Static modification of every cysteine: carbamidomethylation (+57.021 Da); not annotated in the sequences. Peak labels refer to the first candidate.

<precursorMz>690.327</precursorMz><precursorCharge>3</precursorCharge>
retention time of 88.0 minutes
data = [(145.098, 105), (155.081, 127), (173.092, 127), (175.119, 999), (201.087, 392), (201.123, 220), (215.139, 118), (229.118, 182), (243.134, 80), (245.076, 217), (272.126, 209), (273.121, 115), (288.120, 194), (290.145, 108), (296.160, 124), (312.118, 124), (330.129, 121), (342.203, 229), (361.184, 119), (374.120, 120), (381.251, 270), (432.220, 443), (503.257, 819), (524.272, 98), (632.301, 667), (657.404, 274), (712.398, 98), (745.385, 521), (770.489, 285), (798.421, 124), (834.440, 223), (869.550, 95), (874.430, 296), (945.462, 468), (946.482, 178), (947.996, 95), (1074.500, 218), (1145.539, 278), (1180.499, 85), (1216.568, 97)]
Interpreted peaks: y1+ at 175.119; y2+ at 290.145; y3+ at 361.184; y4+ at 432.220; y5+ at 503.257; y6+ at 632.301; y7+ at 745.385; y8+ at 874.430; y9+ at 945.462; y10+ at 1074.500; y11+ at 1145.539; y12+ at 1216.568; b3+ at 296.160; b5+ at 524.272; y2-NH3+ at 273.121; a2+ at 155.081; internal EA-CO at 173.092; internal EA at 201.087; internal LD-CO at 201.123; internal EL-CO at 215.139; internal LD at 229.118; internal EL at 243.134; internal DE at 245.076; internal EAA at 272.126; internal EEA-H2O at 312.118; internal EEA at 330.129; internal LLD at 342.203; internal DEE at 374.120
Candidate: [Gln->pyro-Glu]-QALLDEEAAAEAELEAAADR
How sure: high, 99%
Competing matches: none found
Mods: cyclisation to pyroglutamate on the N-terminus | Elemental formula: C86H137N23O36 | Calculated mass: 2067.9597 Da | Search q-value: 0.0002 | Neutral mass: 2067.959 Da | Order taken from the database: Q1-L3, L4-D5, E6-A8

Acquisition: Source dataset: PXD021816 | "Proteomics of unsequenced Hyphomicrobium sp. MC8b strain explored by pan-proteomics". The sample is from Hyphomicrobium sp. MC8b. Sample conditions: strain: MC8b; material: cells; medium: mineral minimal medium; time: exponential phase; genome: PRJEB40967. Enzyme: trypsin. Measurements were performed with Q Exactive HF as the instrument.